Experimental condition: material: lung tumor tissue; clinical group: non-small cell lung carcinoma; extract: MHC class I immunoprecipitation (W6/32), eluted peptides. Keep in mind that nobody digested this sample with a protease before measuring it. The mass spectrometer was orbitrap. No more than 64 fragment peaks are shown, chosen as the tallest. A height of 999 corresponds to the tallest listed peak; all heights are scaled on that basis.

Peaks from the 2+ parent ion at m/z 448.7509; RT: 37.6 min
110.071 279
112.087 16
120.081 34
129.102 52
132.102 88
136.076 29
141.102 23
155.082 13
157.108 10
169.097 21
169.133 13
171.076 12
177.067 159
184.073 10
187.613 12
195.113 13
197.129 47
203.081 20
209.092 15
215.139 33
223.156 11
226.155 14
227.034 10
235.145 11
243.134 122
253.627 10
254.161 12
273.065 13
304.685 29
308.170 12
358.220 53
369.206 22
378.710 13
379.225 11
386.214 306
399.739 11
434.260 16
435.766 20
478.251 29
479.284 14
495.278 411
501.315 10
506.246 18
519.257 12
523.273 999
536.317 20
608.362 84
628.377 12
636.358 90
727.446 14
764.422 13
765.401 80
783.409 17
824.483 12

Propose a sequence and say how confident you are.
RTGAHLEL
Match probability: 95%

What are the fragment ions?
b5+	523.273
a5+	495.278
b4+	386.214
imm H	110.071
y2-H2O+	243.134
b6+	636.358
y1+	132.102
a6+	608.362
b7+	765.401
a4+	358.220
b5-NH3+	506.246
imm R-NH3	112.087
b5-NH3++	253.627

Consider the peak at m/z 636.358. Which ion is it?
Peak at m/z 636.358, assigned b6+: the first 6 residues (RTGAHL), charge 1+.

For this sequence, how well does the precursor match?
The error is -0.4 ppm, given a calculated m/z of 448.7511.